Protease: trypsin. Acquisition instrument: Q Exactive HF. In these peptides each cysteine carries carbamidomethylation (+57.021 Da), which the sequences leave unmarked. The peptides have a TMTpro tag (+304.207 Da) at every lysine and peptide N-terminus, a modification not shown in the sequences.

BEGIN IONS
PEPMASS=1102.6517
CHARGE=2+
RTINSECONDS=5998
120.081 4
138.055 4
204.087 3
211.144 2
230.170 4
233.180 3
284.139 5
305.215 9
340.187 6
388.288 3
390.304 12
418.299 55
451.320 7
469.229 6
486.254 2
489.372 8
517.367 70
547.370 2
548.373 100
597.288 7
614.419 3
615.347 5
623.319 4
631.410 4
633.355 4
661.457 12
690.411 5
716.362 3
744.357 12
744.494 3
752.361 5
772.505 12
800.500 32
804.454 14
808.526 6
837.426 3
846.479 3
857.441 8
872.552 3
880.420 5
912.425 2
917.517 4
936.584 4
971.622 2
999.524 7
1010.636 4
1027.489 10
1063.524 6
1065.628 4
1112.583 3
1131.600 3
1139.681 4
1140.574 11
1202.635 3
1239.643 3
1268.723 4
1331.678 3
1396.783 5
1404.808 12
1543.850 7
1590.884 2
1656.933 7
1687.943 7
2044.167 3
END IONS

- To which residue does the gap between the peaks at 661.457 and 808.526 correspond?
  With a residue mass of 147.068, phenylalanine (F) matches the gap of 147.069.

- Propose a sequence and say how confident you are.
  LVPWPLEEQFIPK - confident

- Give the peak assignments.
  [(120.081, "F immonium"), (211.144, "int(PL)"), (284.139, "int(PW)"), (305.215, "intact tag"), (340.187, "int(PLE)"), (390.304, "a1"), (418.299, "b1"), (451.320, "y1"), (469.229, "int(PLEE)"), (489.372, "a2"), (517.367, "b2"), (548.373, "y2"), (597.288, "int(PLEEQ)"), (614.419, "b3"), (623.319, "int(PWPLE)"), (661.457, "y3"), (744.357, "int(PLEEQF)"), (752.361, "int(PWPLEE)"), (772.505, "a4"), (800.500, "b4"), (808.526, "y4"), (936.584, "y5"), (1010.636, "b6"), (1065.628, "y6"), (1139.681, "b7"), (1268.723, "b8"), (1396.783, "b9"), (1404.808, "y9"), (1543.850, "b10"), (1590.884, "y10"), (1656.933, "b11"), (1687.943, "y11")]

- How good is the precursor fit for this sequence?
  The theoretical value, m/z 1102.6524, yields a relative error of -0.6 ppm.